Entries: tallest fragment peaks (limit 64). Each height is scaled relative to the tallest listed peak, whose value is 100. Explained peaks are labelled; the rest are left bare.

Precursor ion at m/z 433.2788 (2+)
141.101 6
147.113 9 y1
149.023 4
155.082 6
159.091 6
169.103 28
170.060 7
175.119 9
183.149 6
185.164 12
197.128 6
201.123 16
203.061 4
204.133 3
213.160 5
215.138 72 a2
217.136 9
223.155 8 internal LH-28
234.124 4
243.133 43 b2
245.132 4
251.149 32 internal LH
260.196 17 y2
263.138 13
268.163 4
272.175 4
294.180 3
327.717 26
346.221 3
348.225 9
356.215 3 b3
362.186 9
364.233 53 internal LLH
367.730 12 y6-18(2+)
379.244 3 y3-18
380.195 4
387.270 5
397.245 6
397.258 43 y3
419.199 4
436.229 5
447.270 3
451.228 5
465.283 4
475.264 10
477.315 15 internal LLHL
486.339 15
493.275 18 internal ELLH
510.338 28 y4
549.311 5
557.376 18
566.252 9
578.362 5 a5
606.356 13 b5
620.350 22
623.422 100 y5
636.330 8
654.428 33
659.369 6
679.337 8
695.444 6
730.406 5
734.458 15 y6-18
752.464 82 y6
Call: LELLHLK
Certainty: near certain
Share of listed intensity explained: 60%; Bonds covered: 6 of 6; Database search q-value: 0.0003; Neutral mass: 864.543 Da

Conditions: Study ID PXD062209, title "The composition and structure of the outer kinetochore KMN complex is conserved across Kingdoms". The sample derives from Arabidopsis thaliana. Affinity purification coupled to mass spectrometry in Arabidopsis cell suspension cultures was used to define the composition of the outer kinetochore KMN complex in plants. DSN1, CSM1 (N- and C-terminal GSrhino fusions) and KNL1 (N-terminal fusion) served as baits, each purified in triplicate. Interactors were filtered against a large control AP-MS dataset of non-related baits. Recorded for this sample: material: cell suspension culture; extract: GSrhino affinity purification, on-bead digest. Cleaved with trypsin. MS/MS acquired on Q Exactive.